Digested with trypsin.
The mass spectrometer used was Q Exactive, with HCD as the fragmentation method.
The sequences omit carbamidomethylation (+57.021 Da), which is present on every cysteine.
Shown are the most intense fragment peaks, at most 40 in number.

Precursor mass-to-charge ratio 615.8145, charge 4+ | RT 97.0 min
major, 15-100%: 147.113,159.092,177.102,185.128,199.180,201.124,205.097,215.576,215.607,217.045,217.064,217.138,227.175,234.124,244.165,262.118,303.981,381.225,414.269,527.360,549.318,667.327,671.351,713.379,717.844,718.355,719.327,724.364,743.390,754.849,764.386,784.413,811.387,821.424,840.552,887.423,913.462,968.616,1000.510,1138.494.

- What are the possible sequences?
  KIEIGDGAELTADFLYDEVHPK (high, 99%)

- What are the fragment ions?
  147.11 -> y1, 244.17 -> y2, 381.23 -> y3, 724.36 -> y6, 887.42 -> y7, 1000.51 -> y8, 667.33 -> y11^2, 717.84 -> y12^2, 713.38 -> b7, 784.41 -> b8, 913.46 -> b9

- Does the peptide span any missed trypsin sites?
  Count: 1. Location: after K1.

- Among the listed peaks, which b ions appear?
  b7, b8 and b9.